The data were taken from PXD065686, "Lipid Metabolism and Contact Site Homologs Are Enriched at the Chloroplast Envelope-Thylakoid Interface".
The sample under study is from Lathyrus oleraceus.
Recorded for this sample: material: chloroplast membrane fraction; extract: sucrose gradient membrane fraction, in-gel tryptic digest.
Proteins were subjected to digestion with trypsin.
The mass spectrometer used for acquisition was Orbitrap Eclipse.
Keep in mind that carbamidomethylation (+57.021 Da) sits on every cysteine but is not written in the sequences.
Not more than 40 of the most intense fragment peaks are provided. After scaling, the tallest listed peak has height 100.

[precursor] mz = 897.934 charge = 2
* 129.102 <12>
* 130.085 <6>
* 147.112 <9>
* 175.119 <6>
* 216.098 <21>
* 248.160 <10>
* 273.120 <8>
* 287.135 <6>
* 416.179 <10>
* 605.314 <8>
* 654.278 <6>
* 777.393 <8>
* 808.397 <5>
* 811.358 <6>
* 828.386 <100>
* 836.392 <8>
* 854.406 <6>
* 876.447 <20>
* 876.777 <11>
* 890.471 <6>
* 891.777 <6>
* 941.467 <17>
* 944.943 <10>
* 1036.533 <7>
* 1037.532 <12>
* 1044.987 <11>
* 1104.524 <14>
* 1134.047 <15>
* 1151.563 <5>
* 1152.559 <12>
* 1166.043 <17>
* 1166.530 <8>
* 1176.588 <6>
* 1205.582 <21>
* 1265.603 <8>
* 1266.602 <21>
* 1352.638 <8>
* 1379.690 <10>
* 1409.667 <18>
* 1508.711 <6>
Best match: SGGALGFTYIPPTNEDR [very high]
PTMs: none
Chemical formula: C79H119N21O27
Theoretical neutral mass: 1793.8584 Da
Share of listed intensity explained: 42%
Backbone bonds with an ion: 8 of 16
Observed mass: 1793.853 Da
Residues the ladder does not order: S1-A4, P11-D16
Fragment annotation:
y7	828.39
y10	1205.58
y12	1409.67
y8	941.47
y9	1104.52
y11	1352.64
b4	273.12
b9-H2O	836.39
b9	854.41
y1	175.12
y7-NH3	811.36
Another precursor seems to contribute: NTAEINDGNFITDEIK [z=2] - y1 147.11, b2 216.10, b3 287.14, b4 416.18, y5 605.31, y9 1036.53, y10 1151.56, y11 1265.60